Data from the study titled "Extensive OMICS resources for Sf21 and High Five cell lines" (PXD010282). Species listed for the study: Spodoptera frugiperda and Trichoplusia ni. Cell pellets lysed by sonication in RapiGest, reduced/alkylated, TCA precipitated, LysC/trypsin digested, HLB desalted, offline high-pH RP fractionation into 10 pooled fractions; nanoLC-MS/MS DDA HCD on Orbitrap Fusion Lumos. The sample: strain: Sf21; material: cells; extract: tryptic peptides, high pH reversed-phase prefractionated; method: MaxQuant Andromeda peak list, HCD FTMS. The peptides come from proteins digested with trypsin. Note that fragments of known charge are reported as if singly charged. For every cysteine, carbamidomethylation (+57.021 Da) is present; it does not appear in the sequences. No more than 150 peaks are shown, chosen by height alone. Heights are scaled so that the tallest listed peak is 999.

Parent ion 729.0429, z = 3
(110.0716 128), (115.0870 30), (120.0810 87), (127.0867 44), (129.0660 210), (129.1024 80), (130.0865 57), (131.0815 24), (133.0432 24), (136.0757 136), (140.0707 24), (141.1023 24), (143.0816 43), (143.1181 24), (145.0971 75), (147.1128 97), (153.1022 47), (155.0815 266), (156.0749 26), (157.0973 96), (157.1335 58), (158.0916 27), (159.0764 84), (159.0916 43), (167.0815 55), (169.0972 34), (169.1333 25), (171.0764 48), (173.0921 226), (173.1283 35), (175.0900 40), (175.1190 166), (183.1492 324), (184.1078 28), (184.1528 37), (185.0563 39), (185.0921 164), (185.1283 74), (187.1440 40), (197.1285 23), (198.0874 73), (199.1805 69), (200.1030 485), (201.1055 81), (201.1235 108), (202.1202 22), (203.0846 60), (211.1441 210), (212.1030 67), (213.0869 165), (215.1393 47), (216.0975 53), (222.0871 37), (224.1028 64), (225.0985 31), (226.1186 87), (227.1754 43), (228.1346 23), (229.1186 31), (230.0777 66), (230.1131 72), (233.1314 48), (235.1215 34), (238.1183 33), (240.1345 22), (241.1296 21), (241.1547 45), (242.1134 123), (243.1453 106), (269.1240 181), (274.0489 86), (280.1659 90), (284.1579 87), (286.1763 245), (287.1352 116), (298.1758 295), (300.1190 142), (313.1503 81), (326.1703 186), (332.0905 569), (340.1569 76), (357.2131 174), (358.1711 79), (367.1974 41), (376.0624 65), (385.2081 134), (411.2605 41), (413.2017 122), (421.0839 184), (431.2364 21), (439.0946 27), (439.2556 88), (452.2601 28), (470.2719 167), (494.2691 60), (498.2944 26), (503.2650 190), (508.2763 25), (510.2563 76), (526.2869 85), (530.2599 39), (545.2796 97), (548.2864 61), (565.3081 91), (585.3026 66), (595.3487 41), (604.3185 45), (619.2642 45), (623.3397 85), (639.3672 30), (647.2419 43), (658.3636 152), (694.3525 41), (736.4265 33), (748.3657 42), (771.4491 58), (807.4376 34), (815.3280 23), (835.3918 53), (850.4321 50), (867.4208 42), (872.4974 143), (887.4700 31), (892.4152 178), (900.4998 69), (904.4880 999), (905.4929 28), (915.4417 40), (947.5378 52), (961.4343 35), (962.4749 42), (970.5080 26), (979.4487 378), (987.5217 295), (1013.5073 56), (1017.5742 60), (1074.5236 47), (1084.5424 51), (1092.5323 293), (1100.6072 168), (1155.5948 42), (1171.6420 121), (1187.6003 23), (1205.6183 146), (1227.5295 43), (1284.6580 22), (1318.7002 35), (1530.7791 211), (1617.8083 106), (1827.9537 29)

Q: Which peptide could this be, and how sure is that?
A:
1) AGAASPISPDIILSGSYDHSVK (very high, 98%)

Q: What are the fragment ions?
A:
147.1128 y1
470.2719 y4
585.3026 y5
748.3657 y6
835.3918 y7
892.4152 y8
979.4487 y9
1092.5323 y10
1205.6183 y11
1318.7002 y12
1530.7791 y14
1617.8083 y15
1827.9537 y17
129.0660 b2
200.1030 b3
358.1711 b5
867.4208 b10
129.1024 y1-H2O
130.0865 y1-NH3
452.2601 y4-H2O
961.4343 y9-H2O
1074.5236 y10-H2O
1187.6003 y11-H2O
212.1030 int(AAS-H2O)
230.1131 int(AAS)
280.1659 int(SPI-H2O)
287.1352 int(GAAS)
298.1758 int(SPI)
300.1190 int(SPD)
326.1703 int(PDI)
385.2081 int(SPIS)
413.2017 int(ISPD)
439.2556 int(PDII)
510.2563 int(PISPD)
623.3397 int(PISPDI)
639.3672 int(PDIILS)
110.0716 Imm-H
136.0757 Imm-Y
201.1055 b3 isotope

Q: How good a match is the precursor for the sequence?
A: Calc. m/z 729.0427, error +0.3 ppm.

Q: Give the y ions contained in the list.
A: y1, y4, y5, y6, y7, y8, y9, y10, y11, y12, y14, y15 and y17.

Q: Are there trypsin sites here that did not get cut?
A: Zero.